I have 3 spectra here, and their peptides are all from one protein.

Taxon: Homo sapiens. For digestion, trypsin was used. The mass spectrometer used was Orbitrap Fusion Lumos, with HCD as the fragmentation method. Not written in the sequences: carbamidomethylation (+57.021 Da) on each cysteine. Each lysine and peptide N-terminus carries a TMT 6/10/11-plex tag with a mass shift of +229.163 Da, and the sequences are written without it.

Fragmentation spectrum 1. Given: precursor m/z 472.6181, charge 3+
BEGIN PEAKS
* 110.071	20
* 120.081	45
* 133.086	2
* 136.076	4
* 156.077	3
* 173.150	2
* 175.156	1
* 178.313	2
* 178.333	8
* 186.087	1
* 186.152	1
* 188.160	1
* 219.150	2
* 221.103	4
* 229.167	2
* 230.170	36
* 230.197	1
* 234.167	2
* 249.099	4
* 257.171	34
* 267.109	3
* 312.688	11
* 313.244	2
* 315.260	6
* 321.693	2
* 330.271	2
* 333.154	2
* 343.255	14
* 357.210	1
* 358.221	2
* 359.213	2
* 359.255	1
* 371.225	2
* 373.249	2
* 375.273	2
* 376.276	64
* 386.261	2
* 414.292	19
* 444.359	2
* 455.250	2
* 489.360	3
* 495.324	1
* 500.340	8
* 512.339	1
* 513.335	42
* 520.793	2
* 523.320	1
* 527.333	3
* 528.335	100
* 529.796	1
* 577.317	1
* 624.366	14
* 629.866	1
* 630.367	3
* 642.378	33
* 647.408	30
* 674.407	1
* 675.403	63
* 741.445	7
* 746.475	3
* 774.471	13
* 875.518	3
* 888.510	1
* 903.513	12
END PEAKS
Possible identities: {"IANFVEHK": "99%"}
Fragment annotation: 110.071 [imm(H)]; 120.081 [imm(F)]; 186.087 [int AN]; 230.170 [cleaved tag]; 249.099 [int EH-H2O]; 257.171 [y(2)++]; 267.109 [int EH]; 312.688 [y(3)-H2O++]; 315.260 [a(1)+]; 321.693 [y(3)++]; 333.154 [int ANF]; 343.255 [b(1)+]; 371.225 [y(4)++]; 376.276 [y(1)+]; 414.292 [b(2)+]; 495.324 [y(2)-H2O+]; 500.340 [a(3)+]; 513.335 [y(2)+]; 520.793 [b(7)++]; 528.335 [b(3)+]; 624.366 [y(3)-H2O+]; 642.378 [y(3)+]; 647.408 [a(4)+]; 675.403 [b(4)+]; 741.445 [y(4)+]; 746.475 [a(5)+]; 774.471 [b(5)+]; 875.518 [a(6)+]; 888.510 [y(5)+]; 903.513 [b(6)+]

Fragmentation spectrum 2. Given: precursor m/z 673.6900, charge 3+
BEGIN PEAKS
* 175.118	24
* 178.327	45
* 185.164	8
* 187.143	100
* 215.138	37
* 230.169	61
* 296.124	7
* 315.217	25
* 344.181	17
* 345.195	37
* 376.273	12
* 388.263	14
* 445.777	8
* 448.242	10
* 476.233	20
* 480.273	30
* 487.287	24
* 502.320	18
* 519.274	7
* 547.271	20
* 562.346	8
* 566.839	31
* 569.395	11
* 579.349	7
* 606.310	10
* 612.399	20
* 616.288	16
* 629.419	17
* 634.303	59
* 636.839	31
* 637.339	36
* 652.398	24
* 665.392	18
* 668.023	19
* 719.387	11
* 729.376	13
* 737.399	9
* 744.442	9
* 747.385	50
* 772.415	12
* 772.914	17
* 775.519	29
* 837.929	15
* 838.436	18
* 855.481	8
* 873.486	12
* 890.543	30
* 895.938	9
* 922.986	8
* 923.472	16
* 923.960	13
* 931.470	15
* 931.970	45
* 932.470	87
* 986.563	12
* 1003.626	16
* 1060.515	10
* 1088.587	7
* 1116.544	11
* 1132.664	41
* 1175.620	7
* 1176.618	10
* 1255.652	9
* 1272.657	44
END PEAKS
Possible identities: {"DMASLPSESNEPKR": "99%"}
Fragment annotation: 175.118 [y(1)+]; 230.169 [cleaved tag]; 315.217 [y(3)++]; 345.195 [b(1)+]; 448.242 [a(2)+]; 476.233 [b(2)+]; 480.273 [y(6)++]; 519.274 [a(3)+]; 547.271 [b(3)+]; 606.310 [a(4)+]; 612.399 [y(3)-NH3+]; 616.288 [b(4)-H2O+]; 629.419 [y(3)+]; 634.303 [b(4)+]; 636.839 [y(9)++]; 637.339 [y(9)++ isotope]; 668.023 [p-NH3+++]; 719.387 [a(5)+]; 729.376 [b(5)-H2O+]; 747.385 [b(5)+]; 772.415 [y(12)++]; 772.914 [y(12)++ isotope]; 837.929 [y(13)++]; 838.436 [y(13)++ isotope]; 855.481 [y(5)-NH3+]; 922.986 [b(13)++]; 931.470 [b(7)+]; 1060.515 [b(8)+]; 1088.587 [y(7)+]; 1175.620 [y(8)+]; 1255.652 [y(9)-NH3+]; 1272.657 [y(9)+]

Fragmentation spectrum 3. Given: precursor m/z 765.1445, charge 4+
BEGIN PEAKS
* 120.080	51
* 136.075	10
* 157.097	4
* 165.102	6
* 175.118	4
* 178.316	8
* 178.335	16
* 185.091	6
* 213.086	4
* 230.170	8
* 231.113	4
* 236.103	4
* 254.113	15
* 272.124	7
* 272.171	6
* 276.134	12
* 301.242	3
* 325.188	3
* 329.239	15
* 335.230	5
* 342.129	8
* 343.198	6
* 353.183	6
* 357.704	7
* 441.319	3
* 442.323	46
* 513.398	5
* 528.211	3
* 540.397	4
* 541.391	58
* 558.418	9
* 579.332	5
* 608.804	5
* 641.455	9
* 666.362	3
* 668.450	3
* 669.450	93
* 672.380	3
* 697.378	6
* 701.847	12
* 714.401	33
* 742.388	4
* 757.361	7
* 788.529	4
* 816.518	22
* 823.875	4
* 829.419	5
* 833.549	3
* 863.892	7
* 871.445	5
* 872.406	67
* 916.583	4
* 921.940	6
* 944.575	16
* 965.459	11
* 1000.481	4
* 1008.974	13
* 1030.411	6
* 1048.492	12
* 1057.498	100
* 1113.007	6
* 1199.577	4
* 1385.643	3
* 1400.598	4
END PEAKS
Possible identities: {"VIVQFQPSSVPDEWGTTQDGQTRPR": "99%"}
Fragment annotation: 120.080 [imm(F)]; 157.097 [int PS-CO]; 175.118 [y(1)+]; 185.091 [int PS]; 213.086 [int PD]; 230.170 [cleaved tag]; 254.113 [int PSS-H2O]; 272.124 [int PSS]; 272.171 [y(2)+]; 276.134 [int QF]; 301.242 [a(1)+]; 329.239 [b(1)+]; 342.129 [int PDE]; 357.704 [y(6)++]; 442.323 [b(2)+]; 513.398 [a(3)+]; 528.211 [int PDEW]; 541.391 [b(3)+]; 608.804 [y(11)++]; 641.455 [a(4)+]; 669.450 [b(4)+]; 697.378 [y(6)-NH3+]; 701.847 [y(12)++]; 714.401 [y(6)+]; 757.361 [y(13)-H2O++]; 816.518 [b(5)+]; 823.875 [y(14)++]; 863.892 [y(15)-NH3++]; 872.406 [y(15)++]; 916.583 [a(6)+]; 921.940 [y(16)++]; 944.575 [b(6)+]; 965.459 [y(17)++]; 1008.974 [y(18)++]; 1048.492 [y(19)-H2O++]; 1057.498 [y(19)++]; 1113.007 [y(20)-NH3++]; 1199.577 [y(11)-NH3+]; 1385.643 [y(12)-NH3+]

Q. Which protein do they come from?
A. SEC23-interacting protein (SEC23IP, Q9Y6Y8).

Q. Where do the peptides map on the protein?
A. VIVQFQPSSVPDEWGTTQDGQTRPR (398-422), IANFVEHK (696-703), DMASLPSESNEPKR (734-747).

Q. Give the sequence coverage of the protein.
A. 47 of 1000 amino acid residues (5%).